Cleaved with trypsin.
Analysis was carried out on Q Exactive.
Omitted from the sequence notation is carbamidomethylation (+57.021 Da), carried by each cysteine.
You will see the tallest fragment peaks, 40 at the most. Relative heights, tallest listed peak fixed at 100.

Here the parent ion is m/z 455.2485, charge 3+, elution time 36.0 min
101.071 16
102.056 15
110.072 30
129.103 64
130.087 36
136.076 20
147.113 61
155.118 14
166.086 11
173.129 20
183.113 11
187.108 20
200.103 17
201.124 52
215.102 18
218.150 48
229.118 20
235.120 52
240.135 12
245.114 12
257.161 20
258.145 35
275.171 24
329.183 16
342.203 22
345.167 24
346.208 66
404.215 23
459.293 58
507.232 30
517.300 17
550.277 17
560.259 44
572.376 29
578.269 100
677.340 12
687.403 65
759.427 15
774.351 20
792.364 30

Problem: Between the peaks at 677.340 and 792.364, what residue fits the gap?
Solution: Observed difference: 115.024. Matching residue: aspartate (D). Residue mass: 115.027.

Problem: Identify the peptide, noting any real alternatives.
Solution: HPQSGAVDLLAQK
Confidence: firm, 99%

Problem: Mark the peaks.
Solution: 101.071 imm Q | 110.072 imm H | 129.103 y1-H2O | 130.087 y1-NH3 | 147.113 y1 | 187.108 internal-VD-CO | 200.103 internal-AQ | 201.124 internal-DL-CO | 215.102 internal-VD | 229.118 internal-DL | 235.120 b2 | 245.114 b5-H2O²⁺ | 257.161 y2-H2O | 258.145 y2-NH3 | 275.171 y2 | 329.183 y3-NH3 | 342.203 internal-DLL | 345.167 b3-H2O | 346.208 y3 | 459.293 y4 | 507.232 b5 | 550.277 a6 | 560.259 b6-H2O | 572.376 y5 | 578.269 b6 | 677.340 b7 | 687.403 y6 | 774.351 b8-H2O | 792.364 b8

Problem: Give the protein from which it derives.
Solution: Aspartate carbamoyltransferase catalytic subunit (pyrB, A1B548), residues 108 to 120.

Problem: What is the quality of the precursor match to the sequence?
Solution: The calculated m/z equals 455.2491; accordingly, the error equals -1.4 ppm.

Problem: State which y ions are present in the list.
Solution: y1, y2, y3, y4, y5 and y6.

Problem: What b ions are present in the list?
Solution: b2, b5, b6, b7 and b8.